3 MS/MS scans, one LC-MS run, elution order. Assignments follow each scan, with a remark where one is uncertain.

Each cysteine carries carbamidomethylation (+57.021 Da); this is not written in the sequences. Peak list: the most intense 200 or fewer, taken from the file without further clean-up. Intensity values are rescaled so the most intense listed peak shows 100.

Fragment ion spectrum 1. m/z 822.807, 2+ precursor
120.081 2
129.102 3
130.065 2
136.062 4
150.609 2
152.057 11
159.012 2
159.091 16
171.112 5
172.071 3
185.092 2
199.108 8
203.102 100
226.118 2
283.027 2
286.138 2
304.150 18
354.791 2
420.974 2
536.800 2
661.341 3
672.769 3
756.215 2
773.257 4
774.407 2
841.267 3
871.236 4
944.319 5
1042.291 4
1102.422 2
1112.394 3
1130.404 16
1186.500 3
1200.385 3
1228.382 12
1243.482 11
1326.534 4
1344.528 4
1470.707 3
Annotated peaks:
* 203.102 = y2 +PS
* 304.150 = y3 +T
* 756.215 = b6
* 871.236 = b7 +D
* 1042.291 = b10 +GGG
* 1228.382 = b11 +W
* 185.092 = y2-18
* 286.138 = y3-18
* 226.118 = b2-18
* 773.257 = b7-98
* 944.319 = b10-98
* 1130.404 = b11-98
* 1243.482 = b12-98
* 1344.528 = b13-98
* 672.769 = b13-98^2
* 1200.385 = a11
* 171.112 = int. TP-28
* 172.071 = int. GGG
* 199.108 = int. TP
* 159.091 = Imm-W
Leading candidate: KDDS[Phospho]DDDGGGWITPS
Estimated probability: 90%

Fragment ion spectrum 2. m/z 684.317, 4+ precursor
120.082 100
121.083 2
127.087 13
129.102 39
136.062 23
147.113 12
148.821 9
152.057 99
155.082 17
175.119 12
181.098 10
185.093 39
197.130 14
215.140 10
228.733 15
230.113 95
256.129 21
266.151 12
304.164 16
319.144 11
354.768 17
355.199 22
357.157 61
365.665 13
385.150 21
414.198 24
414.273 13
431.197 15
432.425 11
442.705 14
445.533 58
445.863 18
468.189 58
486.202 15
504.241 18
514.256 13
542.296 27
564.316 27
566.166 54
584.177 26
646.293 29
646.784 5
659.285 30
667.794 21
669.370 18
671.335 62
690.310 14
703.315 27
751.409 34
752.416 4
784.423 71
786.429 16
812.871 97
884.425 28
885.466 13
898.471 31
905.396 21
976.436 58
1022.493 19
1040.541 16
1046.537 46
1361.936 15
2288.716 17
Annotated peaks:
* 175.119 = y1 +R
* 304.164 = y2 +E
* 504.241 = y4 +AE
* 690.310 = y6 +GE
* 905.396 = y9 +SGA
* 976.436 = y10 +A
* 812.871 = y16^2
* 185.093 = b2 +SP
* 1022.493 = b20^2
* 266.151 = b3-18
* 751.409 = b8-98
* 898.471 = b9-98
* 120.082 = Imm-F
* 752.416 = b8-98 isotope
Leading candidate: SPVIGS[Phospho]EVFLPNSNHVASGAGEAEER as its M+1 isotope
Estimated probability: 55%
Other candidates: S[Phospho]PVIGSEVFLPNSNHVASGAGEAEER as its M+1 isotope (confidence 35%)
These differ only in where the modification sits.

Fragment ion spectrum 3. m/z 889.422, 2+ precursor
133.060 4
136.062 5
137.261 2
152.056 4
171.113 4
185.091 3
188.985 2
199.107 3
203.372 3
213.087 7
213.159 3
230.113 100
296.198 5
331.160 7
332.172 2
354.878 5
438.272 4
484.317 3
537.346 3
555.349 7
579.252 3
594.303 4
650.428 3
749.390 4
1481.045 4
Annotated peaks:
* 133.060 = y1 +N
* 230.113 = y2 +P
* 331.160 = y3 +T
* 213.159 = b2 +IV
* 555.349 = b6
* 213.087 = y2-17
* 296.198 = b3-18
* 650.428 = b7-18
* 171.113 = int. VA
* 199.107 = int. TP
Leading candidate: IVTVAAISQDS[Phospho]NPATPN
Estimated probability: 50%
Other candidates: IVTVAAIS[Phospho]QDSNPATPN (confidence 35%); none of these (confidence 15%)
These differ only in where the modification sits.

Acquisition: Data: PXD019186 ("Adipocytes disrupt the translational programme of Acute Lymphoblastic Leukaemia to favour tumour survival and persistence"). This sample is of Homo sapiens origin. The study asks how bone marrow adipocytes change the signalling of acute lymphoblastic leukaemia cells. Nalm-6 cells were co-cultured with 3T3-L1 adipocytes or pre-adipocytes for 24 or 72 h, then profiled by label-free phosphoproteomics. There were two biological replicates per condition, each injected twice. Experimental condition: strain: Nalm-6; material: leukaemia cells isolated from co-culture; health: acute lymphoblastic leukaemia; medium: RPMI 1640 with 10% FBS; extract: phosphopeptides (TiO2 enrichment). Digestion protease: trypsin. Run on Q Exactive.